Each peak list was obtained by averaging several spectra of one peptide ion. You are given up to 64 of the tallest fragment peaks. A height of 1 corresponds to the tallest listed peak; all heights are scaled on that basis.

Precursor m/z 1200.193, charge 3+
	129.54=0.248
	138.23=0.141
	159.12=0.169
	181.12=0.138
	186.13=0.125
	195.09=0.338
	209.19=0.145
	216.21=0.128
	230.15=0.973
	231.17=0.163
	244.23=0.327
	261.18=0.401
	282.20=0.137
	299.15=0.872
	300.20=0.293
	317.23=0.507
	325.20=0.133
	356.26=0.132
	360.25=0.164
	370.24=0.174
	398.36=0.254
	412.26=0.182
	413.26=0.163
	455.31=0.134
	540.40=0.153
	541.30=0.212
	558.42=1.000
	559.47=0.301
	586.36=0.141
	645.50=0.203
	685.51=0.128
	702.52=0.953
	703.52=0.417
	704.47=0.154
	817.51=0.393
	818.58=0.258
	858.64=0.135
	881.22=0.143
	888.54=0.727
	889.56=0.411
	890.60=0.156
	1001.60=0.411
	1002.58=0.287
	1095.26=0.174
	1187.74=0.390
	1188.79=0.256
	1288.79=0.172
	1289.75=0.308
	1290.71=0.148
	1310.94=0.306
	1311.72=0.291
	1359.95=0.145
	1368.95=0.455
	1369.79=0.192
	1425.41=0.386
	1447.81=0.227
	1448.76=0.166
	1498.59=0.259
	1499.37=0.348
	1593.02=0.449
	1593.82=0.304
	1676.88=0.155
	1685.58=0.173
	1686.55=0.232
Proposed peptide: TQSVGMFIDSC(cam)NAHC(cam)QSGSQDTWLADGSPTVNK
How sure: 90%
Mods: carbamidomethylation on C11 and carbamidomethylation on C15 | Calculated mass: 3597.5559 Da | Share of listed intensity explained: 61% | Cleavages seen: 14 of 32 | Order not shown by the fragments: T1-Q2, V4-M6, F7-D9, S10-D21, P29-T30, N32-K33
Fragment assignments:
imm W 159.12
b2 230.15
y2-NH3 244.23
y2 261.18
b3-H2O 299.15
b3 317.23
y3 360.25
b4-H2O 398.36
b5-H2O 455.31
y5-H2O 540.40
y5-NH3 541.30
y5 558.42
y5 M+1 559.47
b6-H2O 586.36
y6 645.50
y7-NH3 685.51
y7 702.52
y7 M+1 703.52
y8 817.51
y8 M+1 818.58
y9 888.54
y9 M+1 889.56
y10 1001.60
y10 M+1 1002.58
y11 1187.74
y11 M+1 1188.79
y12 1288.79
y24²⁺ 1310.94
y27²⁺ 1498.59
y31²⁺ 1685.58

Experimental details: Taxon: Zea mays. MS2 fragmentation method: HCD. The fragment scans are low resolution (about ±0.5 m/z).